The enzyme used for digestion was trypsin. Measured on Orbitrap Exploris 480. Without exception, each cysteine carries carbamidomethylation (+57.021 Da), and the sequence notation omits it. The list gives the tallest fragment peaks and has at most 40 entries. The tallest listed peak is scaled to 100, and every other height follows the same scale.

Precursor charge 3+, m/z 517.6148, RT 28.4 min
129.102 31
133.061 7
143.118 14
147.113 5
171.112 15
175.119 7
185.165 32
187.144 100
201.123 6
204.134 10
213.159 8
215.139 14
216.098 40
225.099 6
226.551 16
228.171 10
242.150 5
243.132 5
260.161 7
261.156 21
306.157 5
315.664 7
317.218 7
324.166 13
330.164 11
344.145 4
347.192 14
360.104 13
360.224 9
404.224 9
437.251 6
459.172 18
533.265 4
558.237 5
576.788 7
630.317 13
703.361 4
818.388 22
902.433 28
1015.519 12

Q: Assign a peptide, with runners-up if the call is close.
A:
1. VIVSHIGTNPETQR | 0.99

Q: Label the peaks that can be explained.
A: [(175.12, "y1"), (404.22, "y3"), (533.27, "y4"), (630.32, "y5"), (315.66, "y5²⁺"), (902.43, "y8"), (1015.52, "y9"), (576.79, "y10²⁺"), (213.16, "b2"), (185.17, "a2"), (306.16, "VSH-H2O internal"), (324.17, "VSH internal"), (437.25, "IVSH internal")]

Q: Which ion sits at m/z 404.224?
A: m/z 404.224 is identified as y3, representing the last 3 residues (TQR), charge 1+.